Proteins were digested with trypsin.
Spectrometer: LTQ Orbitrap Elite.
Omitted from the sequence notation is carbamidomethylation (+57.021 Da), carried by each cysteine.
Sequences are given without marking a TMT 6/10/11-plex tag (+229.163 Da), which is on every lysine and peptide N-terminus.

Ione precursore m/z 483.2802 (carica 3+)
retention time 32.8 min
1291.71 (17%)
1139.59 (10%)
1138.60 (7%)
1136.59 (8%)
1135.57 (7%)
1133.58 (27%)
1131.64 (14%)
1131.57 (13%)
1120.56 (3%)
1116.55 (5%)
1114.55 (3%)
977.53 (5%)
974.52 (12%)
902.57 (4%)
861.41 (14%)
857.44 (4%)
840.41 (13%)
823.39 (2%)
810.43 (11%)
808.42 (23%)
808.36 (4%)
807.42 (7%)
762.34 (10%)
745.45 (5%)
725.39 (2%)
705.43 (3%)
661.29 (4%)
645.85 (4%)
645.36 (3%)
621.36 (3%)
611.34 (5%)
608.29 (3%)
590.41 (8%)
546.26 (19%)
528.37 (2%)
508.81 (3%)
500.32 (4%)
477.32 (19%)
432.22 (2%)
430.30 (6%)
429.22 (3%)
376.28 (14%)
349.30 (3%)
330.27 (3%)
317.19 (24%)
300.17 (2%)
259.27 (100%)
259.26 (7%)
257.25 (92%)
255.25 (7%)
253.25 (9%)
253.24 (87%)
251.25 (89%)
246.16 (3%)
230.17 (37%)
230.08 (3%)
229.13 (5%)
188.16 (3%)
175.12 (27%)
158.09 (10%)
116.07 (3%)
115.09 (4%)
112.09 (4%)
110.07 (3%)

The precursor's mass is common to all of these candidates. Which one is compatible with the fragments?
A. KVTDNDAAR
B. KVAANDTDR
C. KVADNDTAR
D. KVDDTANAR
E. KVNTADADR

A; KVTDNDAAR.

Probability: 99%
Fragment annotation: 112.09 -> imm R-NH3; 158.09 -> y(1)-NH3; 175.12 -> y(1); 229.13 -> y(2)-NH3; 230.17 -> whole tag; 246.16 -> y(2); 300.17 -> y(3)-NH3; 317.19 -> y(3); 432.22 -> y(4); 508.81 -> b(5)^2; 546.26 -> y(5); 661.29 -> y(6); 762.34 -> y(7); 861.41 -> y(8); 902.57 -> b(4); 1131.64 -> b(6)